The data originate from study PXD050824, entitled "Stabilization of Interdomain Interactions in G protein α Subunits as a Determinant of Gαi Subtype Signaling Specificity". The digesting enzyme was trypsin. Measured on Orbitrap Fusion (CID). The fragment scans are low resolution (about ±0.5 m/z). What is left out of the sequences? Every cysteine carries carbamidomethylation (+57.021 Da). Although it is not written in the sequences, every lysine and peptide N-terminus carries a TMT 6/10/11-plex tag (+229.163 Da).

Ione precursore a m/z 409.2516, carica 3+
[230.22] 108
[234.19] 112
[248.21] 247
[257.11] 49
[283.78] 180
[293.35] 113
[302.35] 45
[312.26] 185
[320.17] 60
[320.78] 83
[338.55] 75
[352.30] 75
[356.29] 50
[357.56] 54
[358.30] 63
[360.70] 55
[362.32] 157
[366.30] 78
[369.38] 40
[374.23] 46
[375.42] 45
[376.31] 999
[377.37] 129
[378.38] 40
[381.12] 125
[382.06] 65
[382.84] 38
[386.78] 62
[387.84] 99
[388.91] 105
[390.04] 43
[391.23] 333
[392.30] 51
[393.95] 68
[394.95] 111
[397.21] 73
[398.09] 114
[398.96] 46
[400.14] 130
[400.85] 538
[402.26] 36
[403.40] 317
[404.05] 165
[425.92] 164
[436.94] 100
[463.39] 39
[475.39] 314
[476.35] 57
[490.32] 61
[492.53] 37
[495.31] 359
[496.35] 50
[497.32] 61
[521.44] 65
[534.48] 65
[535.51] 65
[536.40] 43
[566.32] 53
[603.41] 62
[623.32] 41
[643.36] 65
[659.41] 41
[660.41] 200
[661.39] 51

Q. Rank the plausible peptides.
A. QHAGQVK
P(correct): 99%

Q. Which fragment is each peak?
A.
b2^2	248.21
b3^2	283.78
b4^2	312.26
y1	376.31
y1 isotope	377.37
parent-18^3	403.40
b6^2	425.92
y2	475.39
y2 isotope	476.35
b2	495.31
b2 isotope	496.35
b3	566.32
y3	603.41
b4	623.32
y4	660.41
y4 isotope	661.39

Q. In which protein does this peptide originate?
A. Circadian clock protein PASD1 (PASD1, Q8IV76), residues 437 to 443.